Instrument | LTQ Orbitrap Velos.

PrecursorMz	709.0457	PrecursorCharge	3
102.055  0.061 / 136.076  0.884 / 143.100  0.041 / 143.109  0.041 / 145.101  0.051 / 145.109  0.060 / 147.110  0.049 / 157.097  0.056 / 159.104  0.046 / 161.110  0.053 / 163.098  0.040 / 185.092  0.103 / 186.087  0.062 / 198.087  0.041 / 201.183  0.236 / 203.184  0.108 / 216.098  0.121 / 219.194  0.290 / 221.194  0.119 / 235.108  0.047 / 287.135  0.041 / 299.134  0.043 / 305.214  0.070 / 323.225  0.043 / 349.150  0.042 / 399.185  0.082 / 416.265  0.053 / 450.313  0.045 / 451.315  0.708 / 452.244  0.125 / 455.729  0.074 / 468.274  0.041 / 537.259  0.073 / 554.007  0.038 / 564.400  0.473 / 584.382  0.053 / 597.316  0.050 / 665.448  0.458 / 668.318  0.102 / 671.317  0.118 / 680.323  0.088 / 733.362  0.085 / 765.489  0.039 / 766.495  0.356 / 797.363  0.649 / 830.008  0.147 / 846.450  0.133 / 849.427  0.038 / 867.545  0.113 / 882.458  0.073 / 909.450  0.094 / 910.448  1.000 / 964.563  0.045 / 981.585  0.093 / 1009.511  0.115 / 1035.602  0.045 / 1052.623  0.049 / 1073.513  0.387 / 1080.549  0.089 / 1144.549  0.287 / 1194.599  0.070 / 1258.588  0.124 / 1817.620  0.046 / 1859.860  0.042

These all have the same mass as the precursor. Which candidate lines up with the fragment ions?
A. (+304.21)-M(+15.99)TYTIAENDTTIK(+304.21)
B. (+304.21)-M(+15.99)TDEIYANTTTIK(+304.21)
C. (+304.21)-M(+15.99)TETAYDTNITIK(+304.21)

B fits best. Counting the matched b and y ions gives 5 for A, 14 for B and 4 for C.

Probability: 99%
Interpreted peaks:
910.448 b5
136.076 immonium Y
451.315 y1
797.363 b4
564.400 y2
665.448 y3
1073.513 b6
766.495 y4
1144.549 b7
846.450 b5-CH4SO
452.244 b1
1258.588 b8
216.098 NT internal
1009.511 b6-CH4SO
867.545 y5
668.318 b3
981.585 y6
1080.549 b7-CH4SO
733.362 b4-CH4SO
882.458 a5
305.214 whole tag
1194.599 b8-CH4SO
186.087 AN internal
102.055 immonium E
1052.623 y7
235.108 YA internal
1035.602 y7-NH3
964.563 y6-NH3
349.150 YAN internal
198.087 NT-H2O internal
287.135 ANT internal